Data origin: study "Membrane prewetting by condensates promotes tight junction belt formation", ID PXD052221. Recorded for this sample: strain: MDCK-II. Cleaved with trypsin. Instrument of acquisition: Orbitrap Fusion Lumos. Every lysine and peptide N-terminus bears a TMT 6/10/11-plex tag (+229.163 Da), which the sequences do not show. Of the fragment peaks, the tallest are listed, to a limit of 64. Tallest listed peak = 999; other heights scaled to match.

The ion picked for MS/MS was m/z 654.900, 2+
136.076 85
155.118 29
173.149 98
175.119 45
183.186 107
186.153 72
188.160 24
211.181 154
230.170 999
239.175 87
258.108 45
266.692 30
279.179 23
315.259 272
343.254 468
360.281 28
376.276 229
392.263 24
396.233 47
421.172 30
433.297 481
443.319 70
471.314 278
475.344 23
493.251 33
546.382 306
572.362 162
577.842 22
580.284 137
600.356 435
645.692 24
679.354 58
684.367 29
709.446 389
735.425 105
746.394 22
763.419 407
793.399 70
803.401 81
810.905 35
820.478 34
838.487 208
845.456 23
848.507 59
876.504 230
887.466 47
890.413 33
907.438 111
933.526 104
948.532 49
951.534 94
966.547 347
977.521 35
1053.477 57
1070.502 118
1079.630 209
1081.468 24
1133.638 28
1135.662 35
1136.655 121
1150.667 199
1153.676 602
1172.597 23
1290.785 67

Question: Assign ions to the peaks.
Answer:
m/z 230.170: tag ion
m/z 433.297: y2
m/z 343.254: b1
m/z 600.356: b3
m/z 763.419: b4
m/z 709.446: y4
m/z 966.547: y6
m/z 546.382: y3
m/z 471.314: b2
m/z 315.259: a1
m/z 876.504: b5
m/z 376.276: y1
m/z 838.487: y5
m/z 572.362: a3
m/z 735.425: a4
m/z 933.526: b6
m/z 136.076: imm Y
m/z 443.319: a2
m/z 848.507: a5
m/z 948.532: y6-18
m/z 258.108: QE internal
m/z 820.478: y5-18
m/z 421.172: QEY internal
m/z 746.394: b4-17

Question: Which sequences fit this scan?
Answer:
1) LQEYLGK - 99%

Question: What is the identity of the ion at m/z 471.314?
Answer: The signal at m/z 471.314 is annotated b2: the first 2 residues (LQ), charge 1+.

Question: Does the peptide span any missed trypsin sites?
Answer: No missed sites.